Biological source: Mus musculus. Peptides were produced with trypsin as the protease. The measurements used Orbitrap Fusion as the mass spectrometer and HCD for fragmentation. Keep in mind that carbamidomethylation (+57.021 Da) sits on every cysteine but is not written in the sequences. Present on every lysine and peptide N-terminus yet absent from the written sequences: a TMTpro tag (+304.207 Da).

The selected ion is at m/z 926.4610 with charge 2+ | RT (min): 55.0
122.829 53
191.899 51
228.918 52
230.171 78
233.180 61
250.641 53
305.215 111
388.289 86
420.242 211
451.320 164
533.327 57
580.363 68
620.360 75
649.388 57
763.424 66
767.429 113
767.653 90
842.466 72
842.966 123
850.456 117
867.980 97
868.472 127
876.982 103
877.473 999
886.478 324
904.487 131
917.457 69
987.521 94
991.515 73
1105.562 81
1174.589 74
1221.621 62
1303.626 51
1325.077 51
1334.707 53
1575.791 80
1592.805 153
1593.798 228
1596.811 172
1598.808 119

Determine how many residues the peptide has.
10 residues in total.

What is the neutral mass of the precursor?
Multiplying (m/z − 1.00728) by 2 gives a neutral mass of 1850.907 Da.

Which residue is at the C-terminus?
Lysine, written K.

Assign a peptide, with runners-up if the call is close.
DLSFHSNS[Phospho]EK
Conf.: firm

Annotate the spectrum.
* 877.473 = p-H3PO4++
* 886.478 = b5-H2O
* 420.242 = b1
* 451.320 = y1
* 904.487 = b5
* 850.456 = y5-H3PO4
* 767.429 = b4
* 305.215 = cleaved tag
* 987.521 = y6-H3PO4
* 1105.562 = b7
* 620.360 = b3
* 1174.589 = b8-H3PO4
* 991.515 = b6
* 917.457 = p-H2O++
* 580.363 = y2
* 763.424 = y4-H3PO4
* 1221.621 = y8-H3PO4
* 533.327 = b2
* 649.388 = y3-H3PO4
* 1334.707 = y9-H3PO4
* 1303.626 = b9-H3PO4

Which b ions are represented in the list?
b1, b2, b3, b4, b5, b6 and b7.

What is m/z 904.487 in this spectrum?
m/z 904.487: b5, the first 5 residues (DLSFH), charge 1+.